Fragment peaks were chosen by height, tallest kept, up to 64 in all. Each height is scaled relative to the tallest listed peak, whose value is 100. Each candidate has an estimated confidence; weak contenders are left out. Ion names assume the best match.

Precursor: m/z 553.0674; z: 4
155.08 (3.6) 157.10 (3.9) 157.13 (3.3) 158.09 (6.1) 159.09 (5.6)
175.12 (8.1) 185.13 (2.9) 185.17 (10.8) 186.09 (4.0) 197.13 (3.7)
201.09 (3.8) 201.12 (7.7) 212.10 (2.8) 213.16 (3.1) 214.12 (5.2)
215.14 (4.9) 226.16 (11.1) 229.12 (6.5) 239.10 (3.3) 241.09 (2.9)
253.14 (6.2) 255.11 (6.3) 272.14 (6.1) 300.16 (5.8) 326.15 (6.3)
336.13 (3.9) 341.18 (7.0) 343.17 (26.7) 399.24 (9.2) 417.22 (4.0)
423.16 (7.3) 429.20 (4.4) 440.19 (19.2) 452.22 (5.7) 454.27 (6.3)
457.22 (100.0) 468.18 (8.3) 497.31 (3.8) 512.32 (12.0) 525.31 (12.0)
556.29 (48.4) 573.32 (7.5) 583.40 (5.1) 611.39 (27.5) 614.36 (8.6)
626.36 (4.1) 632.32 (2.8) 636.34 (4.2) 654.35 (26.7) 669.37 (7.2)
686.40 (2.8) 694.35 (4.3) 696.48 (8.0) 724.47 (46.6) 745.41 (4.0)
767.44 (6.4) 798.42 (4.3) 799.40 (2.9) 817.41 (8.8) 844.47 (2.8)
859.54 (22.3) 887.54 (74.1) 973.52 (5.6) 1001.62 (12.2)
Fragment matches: internal LA-CO (157.13) | y_1-NH3 (158.09) | y_1 (175.12) | internal LA (185.13) | internal IV-CO (185.17) | internal NA (186.09) | internal AE (201.09) | internal DL-CO (201.12) | internal IV (213.16) | internal VN (214.12) | internal PK (226.16) | internal DL (229.12) | y_2-NH3 (255.11) | y_2 (272.14) | internal DLA (300.16) | y_3-NH3 (326.15) | internal PKD (341.18) | y_3 (343.17) | b_3 (399.24) | internal DLAE (429.20) | y_4-NH3 (440.19) | internal PKDL (454.27) | y_4 (457.22) | b_4 (512.32) | internal PKDLA (525.31) | y_5 (556.29) | b_5 (611.39) | b_10++ (614.36) | internal PKDLAE (654.35) | y_6 (669.37) | a_6 (696.48) | b_6 (724.47) | a_7 (859.54) | b_7 (887.54)
Match: RIEIVLYPKDLAEIVNAD[-18.0106]R (fairly confident, 90%)
Elemental formula: C100H165N27O29 | Calculated monoisotopic mass: 2208.2267 Da | Matched intensity: 79% | Bonds covered: 12 of 18 | Protein: OmpA-like domain-containing protein (NITMOv2_2507, A0A0K2GD97) | Residues: 495-513 | Observed mass: 2208.240 Da | Order not fixed by the main ion series: R1-E3, P8-D10, L11-E13

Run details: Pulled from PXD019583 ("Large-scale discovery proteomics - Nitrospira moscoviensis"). Sample source (organism): Nitrospira moscoviensis. Experimental condition: strain: M-1; genome: NZ_CP011801.1; material: cells; medium: NOB mineral salts medium with nitrite; setting: membrane bioreactor, steady state; extract: membrane protein fraction (DDM solubilised). Protein digestion was performed with trypsin. Measurements were performed with Q Exactive as the instrument.